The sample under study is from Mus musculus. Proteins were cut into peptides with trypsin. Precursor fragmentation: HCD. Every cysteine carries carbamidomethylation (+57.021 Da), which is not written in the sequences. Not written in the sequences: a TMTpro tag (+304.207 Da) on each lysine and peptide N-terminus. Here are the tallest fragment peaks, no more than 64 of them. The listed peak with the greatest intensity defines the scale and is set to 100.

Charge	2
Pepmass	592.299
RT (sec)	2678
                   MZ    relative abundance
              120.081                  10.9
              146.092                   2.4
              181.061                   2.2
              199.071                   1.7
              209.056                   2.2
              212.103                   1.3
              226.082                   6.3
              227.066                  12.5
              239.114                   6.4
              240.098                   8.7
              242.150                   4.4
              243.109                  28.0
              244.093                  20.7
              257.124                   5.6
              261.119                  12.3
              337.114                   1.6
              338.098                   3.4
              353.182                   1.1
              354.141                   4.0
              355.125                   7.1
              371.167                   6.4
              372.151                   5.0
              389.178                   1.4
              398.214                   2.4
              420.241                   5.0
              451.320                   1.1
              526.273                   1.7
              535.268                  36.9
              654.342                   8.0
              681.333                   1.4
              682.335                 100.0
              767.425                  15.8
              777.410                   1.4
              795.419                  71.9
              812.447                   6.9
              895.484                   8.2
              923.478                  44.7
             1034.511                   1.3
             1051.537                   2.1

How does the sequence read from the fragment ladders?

Precursor: m/z 592.299; charge: 2+; neutral mass: 1182.583 Da.

b series (read from the N-terminus; start 1.007, a proton):
b1 420.241: +419.234 = D with the terminal +304.21
b2 535.268: +115.027 = D
b3 682.335: +147.067 = F
b4 795.419: +113.084 = L/I
b5 923.478: +128.059 = Q
b6 1051.537: +128.059 = Q
Remainder from the last b ion to MH+ minus water: 114.04 = N

Matched peptide: DDFLQQN. Calculated mass: 1182.584 Da. Telling L from I takes more than these masses.

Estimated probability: 0.99
Fragment matches: 261.12 -> y_2; 389.18 -> y_3; 420.24 -> b_1; 535.27 -> b_2; 682.34 -> b_3; 795.42 -> b_4; 923.48 -> b_5; 1051.54 -> b_6; 243.11 -> y_2-H2O; 244.09 -> y_2-NH3; 371.17 -> y_3-H2O; 372.15 -> y_3-NH3; 777.41 -> b_4-H2O; 1034.51 -> b_6-NH3; 654.34 -> a_3; 767.43 -> a_4; 895.48 -> a_5; 242.15 -> int LQ; 257.12 -> int QQ; 120.08 -> immonium F